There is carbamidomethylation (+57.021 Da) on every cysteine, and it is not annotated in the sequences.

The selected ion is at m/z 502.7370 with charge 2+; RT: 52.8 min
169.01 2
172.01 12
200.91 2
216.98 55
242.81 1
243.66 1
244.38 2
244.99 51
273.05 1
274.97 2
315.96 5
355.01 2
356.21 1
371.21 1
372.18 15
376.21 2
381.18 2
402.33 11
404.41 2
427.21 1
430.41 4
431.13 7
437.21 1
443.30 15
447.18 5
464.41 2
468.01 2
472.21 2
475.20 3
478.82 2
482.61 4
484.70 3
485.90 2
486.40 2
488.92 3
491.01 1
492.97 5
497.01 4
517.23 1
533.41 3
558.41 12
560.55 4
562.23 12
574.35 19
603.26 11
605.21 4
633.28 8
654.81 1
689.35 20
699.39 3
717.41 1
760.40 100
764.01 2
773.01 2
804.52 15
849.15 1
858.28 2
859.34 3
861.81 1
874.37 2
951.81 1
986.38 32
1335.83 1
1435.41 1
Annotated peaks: 372.18 -> y(4) | 443.30 -> y(5) +A | 574.35 -> y(6) +M | 689.35 -> y(7) +D | 760.40 -> y(8) +A | 244.99 -> b(2) +MI | 431.13 -> b(4) +AD | 562.23 -> b(5) +M | 633.28 -> b(6) +A | 216.98 -> a(2) | 605.21 -> a(6)
Suggested sequence: MIADMAPGAK
Conf.: 99%
Other possibilities: none
Molecular formula: C42H73N11O13S2 | Error: -23.5 ppm | Share of listed intensity explained: 61% | Organism: Desulfonema magnum | Observed mass: 1003.459 Da | Residues the ladder does not order: M1-I2, P7-K10

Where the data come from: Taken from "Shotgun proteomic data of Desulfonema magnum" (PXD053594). Organism(s): Desulfonema magnum str. Montpellier. The sample: material: cells; medium: succinate; extract: whole-cell lysate, in-solution tryptic digest (shotgun). Proteins were subjected to digestion with trypsin. The measurements were made on Bruker Daltonics amaZon series. Fragment m/z values are accurate only to about 0.5.